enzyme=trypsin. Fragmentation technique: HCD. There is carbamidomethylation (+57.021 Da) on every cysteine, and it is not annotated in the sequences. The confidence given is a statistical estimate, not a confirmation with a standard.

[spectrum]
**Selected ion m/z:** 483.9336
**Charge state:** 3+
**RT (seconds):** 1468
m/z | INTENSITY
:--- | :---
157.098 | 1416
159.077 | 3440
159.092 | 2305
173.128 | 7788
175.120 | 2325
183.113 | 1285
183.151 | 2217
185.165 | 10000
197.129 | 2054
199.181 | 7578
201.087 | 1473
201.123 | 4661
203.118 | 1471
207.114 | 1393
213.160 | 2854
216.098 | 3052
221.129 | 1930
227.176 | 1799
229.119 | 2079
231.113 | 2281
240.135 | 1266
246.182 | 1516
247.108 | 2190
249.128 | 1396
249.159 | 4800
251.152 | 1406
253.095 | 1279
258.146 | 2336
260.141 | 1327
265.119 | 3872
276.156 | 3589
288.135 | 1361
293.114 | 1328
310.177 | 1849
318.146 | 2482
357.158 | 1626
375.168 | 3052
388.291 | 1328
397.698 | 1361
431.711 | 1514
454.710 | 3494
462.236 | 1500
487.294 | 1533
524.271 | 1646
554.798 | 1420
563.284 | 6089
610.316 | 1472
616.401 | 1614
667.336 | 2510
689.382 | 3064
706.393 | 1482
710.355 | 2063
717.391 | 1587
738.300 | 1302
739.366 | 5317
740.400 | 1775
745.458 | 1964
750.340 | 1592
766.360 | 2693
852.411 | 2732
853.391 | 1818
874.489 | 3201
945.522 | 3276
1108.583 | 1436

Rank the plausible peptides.
LVEYAEEVELKK
Confidence: 0.99

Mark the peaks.
y3+ = 388.291 | y5+ = 616.401 | y7+ = 874.489 | y8+ = 945.522 | y9+ = 1108.583 | y9++ = 554.798 | b2+ = 213.160 | y10-H2O++ = 610.316 | a2+ = 185.165